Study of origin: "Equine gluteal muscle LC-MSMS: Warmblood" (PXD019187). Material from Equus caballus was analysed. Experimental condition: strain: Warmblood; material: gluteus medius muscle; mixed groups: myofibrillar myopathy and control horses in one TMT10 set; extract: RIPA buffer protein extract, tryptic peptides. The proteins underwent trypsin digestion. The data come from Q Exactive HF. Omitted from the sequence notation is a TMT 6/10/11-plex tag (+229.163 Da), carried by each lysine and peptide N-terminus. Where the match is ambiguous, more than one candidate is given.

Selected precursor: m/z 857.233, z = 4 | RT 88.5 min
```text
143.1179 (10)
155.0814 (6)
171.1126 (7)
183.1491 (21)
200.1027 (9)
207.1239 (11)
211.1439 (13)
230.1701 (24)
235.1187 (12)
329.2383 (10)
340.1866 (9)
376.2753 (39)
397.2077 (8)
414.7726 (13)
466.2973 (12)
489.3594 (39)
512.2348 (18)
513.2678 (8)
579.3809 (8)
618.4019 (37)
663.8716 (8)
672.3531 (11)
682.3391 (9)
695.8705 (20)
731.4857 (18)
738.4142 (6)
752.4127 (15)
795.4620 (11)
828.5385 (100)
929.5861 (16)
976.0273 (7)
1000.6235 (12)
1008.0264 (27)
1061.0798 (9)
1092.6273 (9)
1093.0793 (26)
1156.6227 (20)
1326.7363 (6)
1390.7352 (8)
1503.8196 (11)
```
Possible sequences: {"VHITDM(ox)TLPHLPGLEDLGIQATPLELK": "99%"}
Chemical formula: C149[13C]8H259N35[15N]2O45S
Observed mass: 3424.903 Da
Order taken from the database: T4-D5, M6-L8, P9-H10, P12-D16, L17-G18, I19-Q20
Matched peaks: 376.2753 = y1; 489.3594 = y2; 618.4019 = y3; 731.4857 = y4; 828.5385 = y5; 414.7726 = y5^2; 929.5861 = y6; 1000.6235 = y7; 329.2383 = b1; 466.2973 = b2; 579.3809 = b3; 795.4620 = b5; 1156.6227 = b8; 1390.7352 = b10; 695.8705 = b10^2; 1503.8196 = b11; 752.4127 = b11^2; 1008.0264 = b16^2; 672.3531 = b16^3; 1093.0793 = b18^2; 513.2678 = b7-H2O^2; 1092.6273 = b8-CH4SO; 1326.7363 = b10-CH4SO; 143.1179 = internal-GL-CO; 155.0814 = internal-PG; 171.1126 = internal-GL; 183.1491 = internal-LP-CO; 200.1027 = internal-QA; 207.1239 = internal-PH-CO; 211.1439 = internal-LP; 235.1187 = internal-PH; 340.1866 = internal-PLE; 397.2077 = internal-PGLE; 512.2348 = internal-PGLED; 230.1701 = cleaved tag